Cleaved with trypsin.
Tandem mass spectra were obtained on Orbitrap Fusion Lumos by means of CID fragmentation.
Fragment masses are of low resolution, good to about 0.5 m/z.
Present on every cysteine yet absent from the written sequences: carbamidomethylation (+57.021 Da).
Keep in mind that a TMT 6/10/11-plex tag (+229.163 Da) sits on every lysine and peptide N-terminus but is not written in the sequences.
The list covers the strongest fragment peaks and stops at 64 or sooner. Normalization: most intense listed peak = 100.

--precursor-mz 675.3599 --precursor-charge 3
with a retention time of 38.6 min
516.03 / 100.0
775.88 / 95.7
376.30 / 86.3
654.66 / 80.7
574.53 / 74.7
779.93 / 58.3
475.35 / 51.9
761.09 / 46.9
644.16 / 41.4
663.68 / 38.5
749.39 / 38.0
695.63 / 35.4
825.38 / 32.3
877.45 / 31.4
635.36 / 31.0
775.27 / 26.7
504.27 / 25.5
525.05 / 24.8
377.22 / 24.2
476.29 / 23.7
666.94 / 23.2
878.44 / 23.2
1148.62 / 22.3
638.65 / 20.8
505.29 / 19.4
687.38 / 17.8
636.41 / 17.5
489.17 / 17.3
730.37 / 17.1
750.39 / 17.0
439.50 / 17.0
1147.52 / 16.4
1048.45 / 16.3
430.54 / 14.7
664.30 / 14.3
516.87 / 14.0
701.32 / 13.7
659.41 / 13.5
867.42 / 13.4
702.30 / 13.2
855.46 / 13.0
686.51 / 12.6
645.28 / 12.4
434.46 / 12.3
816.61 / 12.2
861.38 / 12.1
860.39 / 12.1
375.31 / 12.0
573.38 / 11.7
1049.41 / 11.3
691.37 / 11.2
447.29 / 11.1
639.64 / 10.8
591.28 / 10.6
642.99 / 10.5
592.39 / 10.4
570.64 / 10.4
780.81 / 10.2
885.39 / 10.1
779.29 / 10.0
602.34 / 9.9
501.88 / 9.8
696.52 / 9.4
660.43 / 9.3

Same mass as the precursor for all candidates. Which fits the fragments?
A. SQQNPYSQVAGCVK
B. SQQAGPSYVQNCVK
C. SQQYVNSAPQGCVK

Result: B, SQQAGPSYVQNCVK.

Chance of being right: 99%
Peak annotations: 516.03 = b8-H2O 2+; 376.30 = y1; 574.53 = b9 2+; 475.35 = y2; 749.39 = y4; 695.63 = b11 2+; 825.38 = b13 2+; 877.45 = y5; 635.36 = y3; 775.27 = b12 2+; 377.22 = y1 isotope; 750.39 = y4 isotope; 1147.52 = b9; 1048.45 = b8; 701.32 = b5; 867.42 = b7-H2O; 686.51 = b11-H2O 2+; 860.39 = y5-NH3; 375.31 = y4 2+; 573.38 = b3; 1049.41 = b8 isotope; 885.39 = b7